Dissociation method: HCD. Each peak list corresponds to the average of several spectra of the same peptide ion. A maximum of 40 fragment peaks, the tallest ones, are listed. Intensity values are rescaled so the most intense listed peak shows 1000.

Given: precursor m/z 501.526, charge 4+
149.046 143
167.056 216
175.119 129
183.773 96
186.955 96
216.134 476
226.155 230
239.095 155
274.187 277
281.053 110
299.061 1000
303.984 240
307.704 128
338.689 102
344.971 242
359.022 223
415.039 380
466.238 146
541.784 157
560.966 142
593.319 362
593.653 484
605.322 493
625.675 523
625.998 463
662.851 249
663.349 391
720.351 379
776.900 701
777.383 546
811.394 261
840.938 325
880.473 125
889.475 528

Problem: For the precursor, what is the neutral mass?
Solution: The expression (m/z − 1.00728) × 4 evaluates to 2002.075 Da.

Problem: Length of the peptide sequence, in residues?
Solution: Its length is 17 residues.

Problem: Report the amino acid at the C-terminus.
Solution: Residue: arginine (R).

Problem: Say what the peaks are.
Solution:
ion	m/z
y1	175.12
y4	466.24
y7	811.39
y10++	605.32
y11++	662.85
y12++	720.35
y13++	776.90
y14++	840.94
y14+++	560.97
y15++	889.48
y15+++	593.32
y16+++	625.68
b2	226.16
y15-H2O++	880.47
b5-NH3++	274.19
y15+++ iso1	593.65
y11++ iso1	663.35

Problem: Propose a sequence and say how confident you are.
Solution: KPPKLDDKNRPTFAYGR - secure, 99%

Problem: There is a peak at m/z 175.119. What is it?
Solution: m/z 175.119, ion y1, the last residue (R), charge 1+.